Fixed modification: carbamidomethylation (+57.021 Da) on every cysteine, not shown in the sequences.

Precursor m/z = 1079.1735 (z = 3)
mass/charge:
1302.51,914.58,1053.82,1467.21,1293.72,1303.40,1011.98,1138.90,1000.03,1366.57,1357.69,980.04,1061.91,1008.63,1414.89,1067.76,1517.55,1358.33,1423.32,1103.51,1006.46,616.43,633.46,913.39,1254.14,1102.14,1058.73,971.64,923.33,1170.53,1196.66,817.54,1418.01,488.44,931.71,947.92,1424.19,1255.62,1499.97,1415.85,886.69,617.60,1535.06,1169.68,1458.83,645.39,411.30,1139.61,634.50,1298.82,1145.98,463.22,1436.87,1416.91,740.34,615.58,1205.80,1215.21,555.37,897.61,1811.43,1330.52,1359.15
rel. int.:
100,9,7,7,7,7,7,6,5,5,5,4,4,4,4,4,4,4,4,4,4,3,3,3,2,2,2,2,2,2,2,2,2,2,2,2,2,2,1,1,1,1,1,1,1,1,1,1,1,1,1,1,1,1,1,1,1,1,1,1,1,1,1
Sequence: AMTSNQPDDAVFNFSFEEGIQQYKPLMK
ID confidence: fairly confident
Alternatives: none
Modifications: none
Intensity explained: 53%
Bonds covered: 7 of 27
Measured neutral mass: 3234.499 Da
Peak annotations:
616.43	y5
617.60	y5 iso1
633.46	b6
634.50	b6 iso1
980.04	y16^2+
1011.98	y26^3+
1053.82	y17^2+
1103.51	y18^2+
1138.90	y19^2+
1302.51	y22^2+
1517.55	y26^2+

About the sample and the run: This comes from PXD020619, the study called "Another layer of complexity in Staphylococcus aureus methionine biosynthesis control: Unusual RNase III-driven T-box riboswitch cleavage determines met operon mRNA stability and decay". The sample derives from Staphylococcus aureus subsp. aureus str. Newman. Conditions of this sample: strain: Newman; material: cells; medium: chemically defined medium without methionine; treatment: methionine addition after methionine deprivation; dose: 10 mM methionine. Cleaved with trypsin. Fragment m/z values are accurate only to about 0.5.